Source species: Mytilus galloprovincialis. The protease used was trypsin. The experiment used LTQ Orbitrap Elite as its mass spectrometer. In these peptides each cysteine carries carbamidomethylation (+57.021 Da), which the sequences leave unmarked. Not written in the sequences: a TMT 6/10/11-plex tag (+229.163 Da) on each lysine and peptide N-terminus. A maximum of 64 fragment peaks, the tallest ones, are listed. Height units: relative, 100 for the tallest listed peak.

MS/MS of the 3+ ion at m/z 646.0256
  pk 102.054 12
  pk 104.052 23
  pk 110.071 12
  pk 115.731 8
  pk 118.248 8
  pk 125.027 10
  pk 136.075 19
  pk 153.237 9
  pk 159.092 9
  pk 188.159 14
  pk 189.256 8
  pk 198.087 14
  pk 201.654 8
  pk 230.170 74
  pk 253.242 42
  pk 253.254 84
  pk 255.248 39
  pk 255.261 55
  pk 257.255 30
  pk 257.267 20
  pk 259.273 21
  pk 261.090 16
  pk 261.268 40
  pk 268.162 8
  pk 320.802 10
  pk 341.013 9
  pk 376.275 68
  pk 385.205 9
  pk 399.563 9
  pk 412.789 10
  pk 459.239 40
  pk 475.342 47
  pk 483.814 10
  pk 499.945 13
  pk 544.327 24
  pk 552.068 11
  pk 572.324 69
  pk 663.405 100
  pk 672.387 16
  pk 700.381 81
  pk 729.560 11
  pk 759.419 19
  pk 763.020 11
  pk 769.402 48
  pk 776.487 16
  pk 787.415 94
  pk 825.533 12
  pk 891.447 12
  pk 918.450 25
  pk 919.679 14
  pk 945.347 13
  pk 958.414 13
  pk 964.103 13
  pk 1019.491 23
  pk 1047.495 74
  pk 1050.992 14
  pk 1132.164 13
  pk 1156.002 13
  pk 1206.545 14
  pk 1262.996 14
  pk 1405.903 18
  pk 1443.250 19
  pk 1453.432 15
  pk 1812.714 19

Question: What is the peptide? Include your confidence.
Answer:
1. DGGLQSMEILGMVK 0.99

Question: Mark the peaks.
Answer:
m/z 102.054: immonium E
m/z 104.052: immonium M
m/z 230.170: whole tag
m/z 261.090: int(ME)
m/z 376.275: y1
m/z 459.239: b3
m/z 475.342: y2
m/z 544.327: a4
m/z 572.324: b4
m/z 663.405: y4
m/z 672.387: a5
m/z 700.381: b5
m/z 759.419: y12-NH3++
m/z 769.402: b6-H2O
m/z 776.487: y5
m/z 787.415: b6
m/z 918.450: b7
m/z 1047.495: b8